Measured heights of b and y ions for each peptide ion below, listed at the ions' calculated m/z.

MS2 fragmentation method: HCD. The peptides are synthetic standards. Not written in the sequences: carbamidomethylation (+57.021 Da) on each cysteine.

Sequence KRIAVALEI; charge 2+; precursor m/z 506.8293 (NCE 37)
132.1019	340	y1
261.1445	40	y2
284.7001	30	b5^2
285.2033	70	b2
320.2187	70	b6^2
376.7607	40	b7^2
398.2874	20	b3
469.3245	130	b4
568.3929	280	b5
639.4301	999	b6
752.5141	569	b7
881.5567	400	b8

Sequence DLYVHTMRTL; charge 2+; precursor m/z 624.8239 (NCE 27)
132.1019	60	y1
229.1183	280	b2
379.7025	400	y6^2
389.2507	60	y3
392.1816	589	b3
429.2367	300	y7^2
491.2500	110	b4
508.7527	140	b8^2
510.7684	549	y8^2
520.2912	150	y4
559.2766	130	b9^2
567.3104	220	y9^2
621.3389	509	y5
628.3090	150	b5
729.3566	60	b6
758.3978	999	y6
857.4662	410	y7
1020.5295	170	y8

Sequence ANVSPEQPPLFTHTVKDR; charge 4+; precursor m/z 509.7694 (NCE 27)
175.1190	40	y1
186.0873	200	b2
285.1557	70	b3
372.1878	100	b4
378.2116	10	y6^2
405.2278	30	y10^3
418.2408	10	y3
428.7354	10	y7^2
437.5787	390	y11^3
469.2405	30	b5
502.2696	70	y8^2
517.3093	20	y4
555.6300	310	y14^3
558.8116	40	y9^2
584.6407	150	y15^3
598.2831	60	b6
607.3380	390	y10^2
618.3569	30	y5
655.8644	999	y11^2
719.8937	30	y12^2
726.3417	60	b7
755.4158	20	y6
784.4150	30	y13^2
832.9414	20	y14^2
856.4636	30	y7
876.4574	10	y15^2
1003.5320	20	y8

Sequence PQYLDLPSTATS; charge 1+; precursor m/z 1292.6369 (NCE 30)
207.0975	30	y2
226.1186	619	b2
389.1819	529	b3
502.2660	320	b4
563.2672	509	y6
617.2930	999	b5
676.3512	130	y7
730.3770	340	b6
827.4298	40	b7
1015.5095	30	b9
1086.5466	30	b10
1187.5942	40	b11

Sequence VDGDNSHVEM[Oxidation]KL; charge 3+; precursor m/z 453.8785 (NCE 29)
132.1019	50	y1
215.1026	250	b2
260.1969	160	y2
386.7047	40	y6^2
407.2323	140	y3
430.2207	30	y7^2
487.2422	120	y8^2
536.2748	110	y4
544.7557	60	y9^2
573.2664	669	y10^2
630.7799	999	y11^2
635.3433	100	y5
725.2849	110	b7
772.4022	80	y6
859.4342	30	y7
973.4772	20	y8

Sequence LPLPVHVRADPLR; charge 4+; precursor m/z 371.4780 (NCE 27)
175.1190	60	y1
211.1441	120	b2
321.8543	20	y8^3
385.2558	410	y3
387.2280	220	y10^3
413.7483	40	y7^2
424.9227	40	y11^3
457.2736	20	y12^3
482.2778	120	y8^2
531.8120	70	y9^2
580.3384	999	y10^2
636.8804	80	y11^2

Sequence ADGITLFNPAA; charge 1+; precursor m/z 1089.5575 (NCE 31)
161.0921	40	y2
244.0928	110	b3
258.1448	999	y3
357.1768	120	b4
372.1878	390	y4
458.2245	310	b5
519.2562	30	y5
571.3086	290	b6
718.3770	180	b7
733.3879	30	y7
832.4199	140	b8

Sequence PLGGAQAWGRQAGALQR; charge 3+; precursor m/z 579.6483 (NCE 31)
175.1190	20	y1
211.1441	60	b2
268.1656	20	b3
478.7729	20	y9^2
571.8125	20	y10^2
607.3311	40	y11^2
671.3604	50	y12^2
706.8789	30	y13^2
735.3896	70	y14^2
743.4158	10	y7
763.9004	999	y15^2
820.4424	410	y16^2